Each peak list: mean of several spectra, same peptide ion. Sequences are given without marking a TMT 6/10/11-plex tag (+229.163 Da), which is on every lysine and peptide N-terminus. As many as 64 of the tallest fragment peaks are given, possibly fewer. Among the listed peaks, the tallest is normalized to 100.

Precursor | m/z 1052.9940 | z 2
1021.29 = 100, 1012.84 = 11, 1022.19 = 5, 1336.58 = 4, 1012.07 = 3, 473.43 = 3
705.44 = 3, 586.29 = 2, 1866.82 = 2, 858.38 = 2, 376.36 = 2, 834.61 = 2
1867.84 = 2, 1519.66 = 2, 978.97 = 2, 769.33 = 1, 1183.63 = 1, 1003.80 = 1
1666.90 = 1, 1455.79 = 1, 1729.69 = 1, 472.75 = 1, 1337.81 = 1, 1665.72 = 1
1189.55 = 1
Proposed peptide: SAENNLYSVEGM(ox)QFDR
P(correct): 60%
Alternatives: other, probability 40%
What each peak is: b7 = 1021.29, b7 13C = 1022.19, b10 = 1336.58, b6 = 858.38, y6 = 769.33, b9-H2O = 1189.55

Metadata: The sample originates from Zea mays. Fragmented using CID. Fragment m/z values are accurate only to about 0.5.